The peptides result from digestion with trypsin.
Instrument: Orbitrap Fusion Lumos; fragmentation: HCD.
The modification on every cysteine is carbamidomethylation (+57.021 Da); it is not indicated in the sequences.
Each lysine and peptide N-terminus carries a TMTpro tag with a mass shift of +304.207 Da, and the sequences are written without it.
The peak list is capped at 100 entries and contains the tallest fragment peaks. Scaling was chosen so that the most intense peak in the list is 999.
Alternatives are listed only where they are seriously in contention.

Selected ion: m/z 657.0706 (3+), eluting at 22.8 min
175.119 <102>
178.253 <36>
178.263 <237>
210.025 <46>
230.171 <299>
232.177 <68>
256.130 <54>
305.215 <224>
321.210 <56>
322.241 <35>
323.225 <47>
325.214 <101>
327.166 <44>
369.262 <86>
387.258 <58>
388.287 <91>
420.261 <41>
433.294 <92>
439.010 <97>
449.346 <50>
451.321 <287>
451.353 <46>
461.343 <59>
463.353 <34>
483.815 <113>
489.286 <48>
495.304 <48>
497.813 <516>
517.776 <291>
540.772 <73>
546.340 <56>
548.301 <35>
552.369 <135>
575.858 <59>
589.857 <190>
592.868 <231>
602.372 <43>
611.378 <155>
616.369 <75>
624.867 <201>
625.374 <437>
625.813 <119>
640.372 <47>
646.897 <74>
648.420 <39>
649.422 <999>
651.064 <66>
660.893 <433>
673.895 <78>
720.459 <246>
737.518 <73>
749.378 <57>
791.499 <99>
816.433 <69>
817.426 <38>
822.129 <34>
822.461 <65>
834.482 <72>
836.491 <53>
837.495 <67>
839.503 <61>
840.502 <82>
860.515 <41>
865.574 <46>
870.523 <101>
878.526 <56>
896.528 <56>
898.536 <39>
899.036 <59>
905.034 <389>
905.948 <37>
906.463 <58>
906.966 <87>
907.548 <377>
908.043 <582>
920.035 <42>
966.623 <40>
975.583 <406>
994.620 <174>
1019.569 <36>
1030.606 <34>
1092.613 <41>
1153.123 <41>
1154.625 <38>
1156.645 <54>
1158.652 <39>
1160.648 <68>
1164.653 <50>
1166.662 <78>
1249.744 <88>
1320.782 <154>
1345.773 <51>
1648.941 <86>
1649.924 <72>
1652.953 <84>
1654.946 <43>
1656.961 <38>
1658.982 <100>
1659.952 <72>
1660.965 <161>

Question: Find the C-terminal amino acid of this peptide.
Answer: The residue is lysine (K).

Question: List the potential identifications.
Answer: KQEPSAAPTK
Confidence in the match: confident, 99%
Also possible: none close

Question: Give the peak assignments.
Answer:
int PSA: 256.130
tag ion: 305.215
y3++: 325.214
int PSAA: 327.166
b1++: 369.262
b2++: 433.294
y1: 451.321
b3++: 497.813
b4++: 546.340
y2: 552.369
b5++: 589.857
b6-H2O++: 616.369
b6++: 625.374
y3: 649.422
precursor-H2O+++: 651.064
b7++: 660.893
y4: 720.459
b1: 737.518
y5: 791.499
y6-H2O: 860.515
b2: 865.574
y6: 878.526
a3: 966.623
y7: 975.583
b3: 994.620
b6: 1249.744
b7: 1320.782

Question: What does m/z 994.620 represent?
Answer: It is b3 at m/z 994.620: the first 3 residues (KQE), charge 1+.

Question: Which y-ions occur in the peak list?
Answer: y1, y2, y3, y4, y5, y6 and y7.

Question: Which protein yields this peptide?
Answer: Protein phosphatase 1 regulatory subunit 12B (Ppp1r12b, Q8BG95), residues 689 to 698.

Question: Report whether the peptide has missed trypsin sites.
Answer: The sequence shows 1: after K1.